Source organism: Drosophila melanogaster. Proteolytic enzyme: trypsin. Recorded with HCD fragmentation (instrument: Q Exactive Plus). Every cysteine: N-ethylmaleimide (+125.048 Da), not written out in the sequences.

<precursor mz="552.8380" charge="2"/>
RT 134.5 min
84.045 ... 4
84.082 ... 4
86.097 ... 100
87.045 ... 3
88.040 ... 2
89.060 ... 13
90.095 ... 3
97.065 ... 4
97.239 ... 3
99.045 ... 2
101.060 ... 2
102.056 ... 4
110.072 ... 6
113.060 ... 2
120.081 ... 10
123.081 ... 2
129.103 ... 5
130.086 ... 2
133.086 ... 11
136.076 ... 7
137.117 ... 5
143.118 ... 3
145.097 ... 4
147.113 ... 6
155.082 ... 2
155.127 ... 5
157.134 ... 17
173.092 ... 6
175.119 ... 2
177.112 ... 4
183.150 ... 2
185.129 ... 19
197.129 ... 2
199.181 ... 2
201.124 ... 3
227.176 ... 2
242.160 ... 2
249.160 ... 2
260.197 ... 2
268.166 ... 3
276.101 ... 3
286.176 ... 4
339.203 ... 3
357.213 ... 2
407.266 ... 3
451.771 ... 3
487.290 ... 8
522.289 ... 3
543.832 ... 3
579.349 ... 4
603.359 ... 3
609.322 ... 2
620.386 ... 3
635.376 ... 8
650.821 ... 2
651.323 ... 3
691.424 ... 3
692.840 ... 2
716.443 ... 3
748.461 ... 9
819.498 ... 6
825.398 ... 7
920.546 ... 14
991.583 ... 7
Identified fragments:
147.11  y1+
260.20  y2+
407.27  y3+
522.29  y4+
635.38  y5+
748.46  y6+
819.50  y7+
920.55  y8+
991.58  y9+
185.13  b2+
286.18  b3+
357.21  b4+
129.10  y1-H2O+
130.09  y1-NH3+
451.77  y8-H2O++
487.29  y9-H2O++
268.17  b3-H2O+
339.20  b4-H2O+
157.13  a2+
543.83  p-H2O++
145.10  AT-CO internal
155.08  AT-H2O internal
173.09  AT internal
199.18  IL-CO internal
227.18  IL internal
84.08  imm. K-NH3
86.10  imm. L/I
120.08  imm. F
First choice: IATAILN[Deamidated]FIK (0.99)
Molecular formula: C53H89N11O14 | Calculated mass: 1103.6590 Da | Precursor error: +2.2 ppm | Cleavages seen: 9 of 9 | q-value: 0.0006 | Species: Drosophila melanogaster | Order not fixed by the main ion series: none